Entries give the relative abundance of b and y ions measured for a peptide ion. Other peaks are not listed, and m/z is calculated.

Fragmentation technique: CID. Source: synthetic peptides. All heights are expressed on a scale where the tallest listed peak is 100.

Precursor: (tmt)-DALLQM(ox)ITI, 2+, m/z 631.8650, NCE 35
m/z 1030.580 height 100 ann b7
m/z 917.496 height 47 ann b6
m/z 233.150 height 40 ann y2
m/z 770.461 height 33 ann b5
m/z 493.269 height 27 ann y4
m/z 642.402 height 27 ann b4
m/z 529.318 height 20 ann b3
m/z 621.328 height 20 ann y5
m/z 734.412 height 13 ann y6
m/z 918.533 height 13 ann y8
m/z 346.234 height 7 ann y3

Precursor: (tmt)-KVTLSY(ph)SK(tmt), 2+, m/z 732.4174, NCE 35
m/z 1007.501 height 100 ann y6
m/z 457.334 height 64 ann b2
m/z 906.453 height 50 ann y5
m/z 376.276 height 48 ann y1
m/z 793.369 height 36 ann y4
m/z 1106.570 height 32 ann y7
m/z 558.381 height 30 ann b3
m/z 671.465 height 30 ann b4
m/z 1088.559 height 24 ann b7
m/z 706.337 height 19 ann y3
m/z 463.308 height 18 ann y2
m/z 758.497 height 15 ann b5
m/z 358.265 height 9 ann b1
m/z 1001.527 height 8 ann b6
m/z 501.267 height 6 ann b6++
m/z 504.254 height 6 ann y6++
m/z 453.730 height 4 ann y5++

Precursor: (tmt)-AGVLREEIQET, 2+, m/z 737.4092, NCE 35
m/z 677.880 height 100 ann b10++
m/z 613.359 height 76 ann b9++
m/z 492.787 height 39 ann b7++
m/z 1097.652 height 14 ann b8
m/z 457.297 height 13 ann b3
m/z 1173.611 height 13 ann y10
m/z 549.329 height 12 ann b8++
m/z 570.381 height 10 ann b4
m/z 984.568 height 10 ann b7
m/z 1017.521 height 10 ann y8
m/z 428.266 height 8 ann b6++
m/z 1225.710 height 8 ann b9
m/z 358.229 height 7 ann b2
m/z 301.207 height 6 ann b1
m/z 363.745 height 4 ann b5++
m/z 904.437 height 4 ann y7
m/z 619.293 height 3 ann y5
m/z 726.482 height 3 ann b5
m/z 855.525 height 3 ann b6
m/z 377.167 height 2 ann y3
m/z 558.798 height 2 ann y9++
m/z 1116.589 height 2 ann y9
m/z 587.309 height 1 ann y10++

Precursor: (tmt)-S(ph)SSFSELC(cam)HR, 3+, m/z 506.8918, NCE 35
m/z 474.721 height 100 ann y7++
m/z 472.209 height 42 ann y3
m/z 585.293 height 27 ann y4
m/z 714.335 height 17 ann y5
m/z 401.187 height 14 ann y6++
m/z 484.201 height 13 ann b2
m/z 293.150 height 11 ann y4++
m/z 801.367 height 11 ann y6
m/z 571.233 height 9 ann b3
m/z 312.178 height 8 ann y2
m/z 718.301 height 8 ann b4
m/z 934.376 height 8 ann b6
m/z 175.119 height 7 ann y1
m/z 672.778 height 7 ann b9++
m/z 357.671 height 4 ann y5++
m/z 561.753 height 4 ann y9++
m/z 236.608 height 2 ann y3++
m/z 397.169 height 2 ann b1
m/z 805.333 height 2 ann b5
m/z 1047.460 height 2 ann b7

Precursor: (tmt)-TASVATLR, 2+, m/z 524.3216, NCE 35
m/z 760.440 height 100 ann b6
m/z 659.393 height 88 ann b5
m/z 717.425 height 65 ann y7
m/z 588.355 height 59 ann b4
m/z 175.119 height 54 ann y1
m/z 230.648 height 44 ann y4++
m/z 873.524 height 34 ann b7
m/z 489.287 height 29 ann b3
m/z 646.388 height 28 ann y6
m/z 460.288 height 26 ann y4
m/z 331.218 height 24 ann b1
m/z 402.255 height 17 ann b2
m/z 559.356 height 12 ann y5
m/z 288.203 height 8 ann y2
m/z 389.251 height 8 ann y3
m/z 359.216 height 4 ann y7++